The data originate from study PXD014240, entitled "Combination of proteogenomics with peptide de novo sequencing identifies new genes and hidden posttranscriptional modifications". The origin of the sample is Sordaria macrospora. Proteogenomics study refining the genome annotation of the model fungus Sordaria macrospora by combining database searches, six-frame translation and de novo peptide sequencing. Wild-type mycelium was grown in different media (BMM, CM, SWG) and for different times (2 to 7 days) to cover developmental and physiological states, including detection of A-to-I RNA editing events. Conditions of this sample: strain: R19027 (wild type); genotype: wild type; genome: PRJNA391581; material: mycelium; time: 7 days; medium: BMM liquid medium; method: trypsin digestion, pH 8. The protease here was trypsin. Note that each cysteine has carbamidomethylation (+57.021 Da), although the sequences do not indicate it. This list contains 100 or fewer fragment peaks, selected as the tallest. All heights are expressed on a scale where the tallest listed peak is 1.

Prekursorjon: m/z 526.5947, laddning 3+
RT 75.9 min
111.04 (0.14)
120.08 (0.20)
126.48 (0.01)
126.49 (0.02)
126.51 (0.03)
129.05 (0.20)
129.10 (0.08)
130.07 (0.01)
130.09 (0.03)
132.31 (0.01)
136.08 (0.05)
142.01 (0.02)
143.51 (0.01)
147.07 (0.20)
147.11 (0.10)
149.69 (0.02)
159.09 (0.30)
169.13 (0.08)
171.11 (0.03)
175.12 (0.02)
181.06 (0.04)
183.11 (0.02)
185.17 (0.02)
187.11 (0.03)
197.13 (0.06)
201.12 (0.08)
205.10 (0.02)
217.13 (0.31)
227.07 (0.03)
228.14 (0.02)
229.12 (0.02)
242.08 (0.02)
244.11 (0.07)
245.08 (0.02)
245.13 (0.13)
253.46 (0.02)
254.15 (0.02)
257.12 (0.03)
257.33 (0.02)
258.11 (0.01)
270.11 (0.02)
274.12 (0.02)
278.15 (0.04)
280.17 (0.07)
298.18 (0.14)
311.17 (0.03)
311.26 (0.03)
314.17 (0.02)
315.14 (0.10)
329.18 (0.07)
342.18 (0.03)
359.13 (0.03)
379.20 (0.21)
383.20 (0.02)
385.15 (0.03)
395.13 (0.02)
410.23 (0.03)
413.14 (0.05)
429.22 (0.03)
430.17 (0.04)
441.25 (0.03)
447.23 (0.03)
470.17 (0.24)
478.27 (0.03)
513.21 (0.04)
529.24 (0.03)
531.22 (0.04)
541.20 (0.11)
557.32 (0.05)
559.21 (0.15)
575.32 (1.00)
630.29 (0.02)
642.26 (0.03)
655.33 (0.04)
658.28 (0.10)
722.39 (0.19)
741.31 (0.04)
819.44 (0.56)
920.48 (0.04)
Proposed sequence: EDWGAVTPFPVTMK, probability 99%
Mods: none
Monoisotopic mass: 1576.7596 Da
Precursor error: +1.7 ppm
Bond coverage: 10 of 13
From protein: Linoleate diol synthase (SMACR_09193, A0A8S9A3N1)
Residues: 1113-1126
Protein's organism: Sordaria macrospora
Assignments: {"120.08": "imm F", "129.10": "y1-H2O", "130.09": "y1-NH3", "147.11": "y1", "159.09": "imm W", "169.13": "PV-CO internal", "171.11": "AV internal", "183.11": "VT-H2O internal", "197.13": "PV internal", "201.12": "VT internal", "217.13": "PF-CO internal", "227.07": "b2-H2O", "228.14": "GAV internal", "244.11": "WG internal", "245.08": "b2", "245.13": "PF internal", "278.15": "y2", "280.17": "VTP-H2O internal", "298.18": "VTP internal", "315.14": "WGA internal", "329.18": "GAVT internal", "342.18": "PFP internal", "359.13": "DWG internal", "379.20": "y3", "410.23": "y7 2+", "413.14": "b3-H2O", "429.22": "PVTM internal", "430.17": "DWGA internal", "441.25": "PFPV internal", "470.17": "b4-H2O", "478.27": "y4", "531.22": "a5", "541.20": "b5-H2O", "559.21": "b5", "575.32": "y5", "658.28": "b6", "722.39": "y6", "741.31": "b7-H2O", "819.44": "y7", "920.48": "y8"}